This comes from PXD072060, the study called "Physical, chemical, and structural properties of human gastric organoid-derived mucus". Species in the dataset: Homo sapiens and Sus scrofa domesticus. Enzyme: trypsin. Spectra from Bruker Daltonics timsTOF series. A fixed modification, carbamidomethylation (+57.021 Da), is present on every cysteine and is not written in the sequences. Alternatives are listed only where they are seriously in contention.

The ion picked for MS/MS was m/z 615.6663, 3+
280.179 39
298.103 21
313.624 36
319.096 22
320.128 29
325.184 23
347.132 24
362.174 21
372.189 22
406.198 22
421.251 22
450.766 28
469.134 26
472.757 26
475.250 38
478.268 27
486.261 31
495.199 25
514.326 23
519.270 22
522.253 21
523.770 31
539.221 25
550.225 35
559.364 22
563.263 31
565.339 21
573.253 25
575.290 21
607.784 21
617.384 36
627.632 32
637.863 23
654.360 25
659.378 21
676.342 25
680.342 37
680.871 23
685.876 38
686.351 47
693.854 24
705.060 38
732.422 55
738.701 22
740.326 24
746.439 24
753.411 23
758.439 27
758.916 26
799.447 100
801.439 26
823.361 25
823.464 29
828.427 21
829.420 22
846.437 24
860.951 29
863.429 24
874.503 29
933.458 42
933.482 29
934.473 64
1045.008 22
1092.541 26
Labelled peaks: y5 (559.364); y5²⁺ (280.179); y8 (846.437); y9 (933.458); y10²⁺ (523.770); y13²⁺ (685.876); b4 (475.250); b6 (686.351); b7 (799.447); y8-H2O (828.427); y8-NH3 (829.420)
Possible identities: {"VFLDPNILSDDGTVALR": "90%"}
Monoisotopic mass: 1843.9680 Da; Precursor mass error: +4.9 ppm; Share of listed intensity explained: 23%; Bonds covered: 6 of 16; Measured neutral mass: 1843.977 Da; Order taken from the database: V1-D4, P5-N6, D10-G12, T13-R17